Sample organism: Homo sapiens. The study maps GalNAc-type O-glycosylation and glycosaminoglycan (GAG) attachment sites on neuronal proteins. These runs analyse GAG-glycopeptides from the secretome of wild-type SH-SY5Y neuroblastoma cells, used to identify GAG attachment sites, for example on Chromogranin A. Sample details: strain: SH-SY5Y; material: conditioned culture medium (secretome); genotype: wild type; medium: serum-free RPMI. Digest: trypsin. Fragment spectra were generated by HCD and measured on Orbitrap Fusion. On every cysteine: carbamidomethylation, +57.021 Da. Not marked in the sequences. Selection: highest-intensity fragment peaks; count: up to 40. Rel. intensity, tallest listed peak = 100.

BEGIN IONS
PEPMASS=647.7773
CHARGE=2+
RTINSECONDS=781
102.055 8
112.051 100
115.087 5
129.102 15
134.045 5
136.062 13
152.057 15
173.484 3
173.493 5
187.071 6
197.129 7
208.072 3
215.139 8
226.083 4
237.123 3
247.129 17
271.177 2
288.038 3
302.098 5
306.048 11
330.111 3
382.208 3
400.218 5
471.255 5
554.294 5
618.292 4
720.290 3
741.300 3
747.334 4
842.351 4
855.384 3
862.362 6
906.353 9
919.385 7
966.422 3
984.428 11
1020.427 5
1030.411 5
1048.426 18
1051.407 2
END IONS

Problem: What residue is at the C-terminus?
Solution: Aspartate, written D.

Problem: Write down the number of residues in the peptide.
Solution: It contains 12 residues.

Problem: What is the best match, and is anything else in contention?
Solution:
1) AAKEAM(ox)EDGEID | 99%

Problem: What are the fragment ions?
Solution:
m/z 102.055: imm E
m/z 115.087: a(2)
m/z 134.045: y(1)
m/z 247.129: y(2)
m/z 271.177: b(3)
m/z 302.098: internal EDG
m/z 382.208: b(4)-H2O
m/z 400.218: b(4)
m/z 471.255: b(5)
m/z 554.294: b(6)-CH4SO
m/z 618.292: b(6)
m/z 747.334: b(7)
m/z 855.384: b(9)-CH4SO
m/z 862.362: b(8)
m/z 919.385: b(9)
m/z 984.428: b(10)-CH4SO
m/z 1020.427: a(10)
m/z 1030.411: b(10)-H2O
m/z 1048.426: b(10)

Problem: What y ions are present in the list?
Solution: y1 and y2.